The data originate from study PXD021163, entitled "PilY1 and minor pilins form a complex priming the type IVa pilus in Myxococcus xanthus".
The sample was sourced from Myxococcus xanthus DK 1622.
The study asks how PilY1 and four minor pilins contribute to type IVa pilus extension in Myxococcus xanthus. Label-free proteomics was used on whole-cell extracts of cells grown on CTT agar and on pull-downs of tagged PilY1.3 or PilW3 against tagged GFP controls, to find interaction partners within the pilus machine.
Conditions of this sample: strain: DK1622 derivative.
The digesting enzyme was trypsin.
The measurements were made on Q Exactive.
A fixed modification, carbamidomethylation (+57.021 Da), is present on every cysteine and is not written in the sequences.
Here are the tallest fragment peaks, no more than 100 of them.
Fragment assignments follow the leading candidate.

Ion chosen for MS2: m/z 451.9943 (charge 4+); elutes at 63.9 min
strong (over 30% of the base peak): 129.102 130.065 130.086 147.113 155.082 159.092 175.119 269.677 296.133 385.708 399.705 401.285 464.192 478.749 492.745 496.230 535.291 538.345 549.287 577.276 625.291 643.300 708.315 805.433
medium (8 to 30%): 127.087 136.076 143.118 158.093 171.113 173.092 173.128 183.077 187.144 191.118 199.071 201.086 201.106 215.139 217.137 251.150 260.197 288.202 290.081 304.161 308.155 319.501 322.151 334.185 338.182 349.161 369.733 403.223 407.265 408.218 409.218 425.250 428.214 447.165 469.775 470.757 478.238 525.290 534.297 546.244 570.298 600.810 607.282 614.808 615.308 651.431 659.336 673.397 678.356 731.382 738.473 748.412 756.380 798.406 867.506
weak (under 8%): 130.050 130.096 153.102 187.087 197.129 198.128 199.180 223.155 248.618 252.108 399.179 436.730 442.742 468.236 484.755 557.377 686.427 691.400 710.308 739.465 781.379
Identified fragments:
m/z 175.119: y1+
m/z 288.202: y2+
m/z 401.285: y3+
m/z 538.345: y4+
m/z 269.677: y4++
m/z 651.431: y5+
m/z 738.473: y6+
m/z 369.733: y6++
m/z 867.506: y7+
m/z 469.775: y8++
m/z 534.297: y9++
m/z 296.133: b3+
m/z 409.218: b4+
m/z 625.291: b6+
m/z 158.093: y1-NH3+
m/z 425.250: y7-H2O++
m/z 525.290: y9-H2O++
m/z 478.238: b5-H2O+
m/z 607.282: b6-H2O+
m/z 338.182: internal SHL
Plausible peptides: {"ASHLSELEAESIHILR": 0.99}
PTMs: none
Molecular formula: C78H129N23O26
Theoretical neutral mass: 1803.9479 Da
Bonds covered: 12 of 15
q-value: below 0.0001
From protein: Sulfate adenylyltransferase subunit 2 (cysD, Q1D9W6)
Residues: 9-24
Protein's organism: Myxococcus xanthus
Observed mass: 1803.948 Da
Order not shown by the fragments: A1-H3, S5-E6
Another precursor seems to contribute: RREPGAMWLMLCER/4 at m/z 451.97, with y2+ 304.161, y3+ 464.192, y4+ 577.276, y5+ 708.315, b7+ 798.406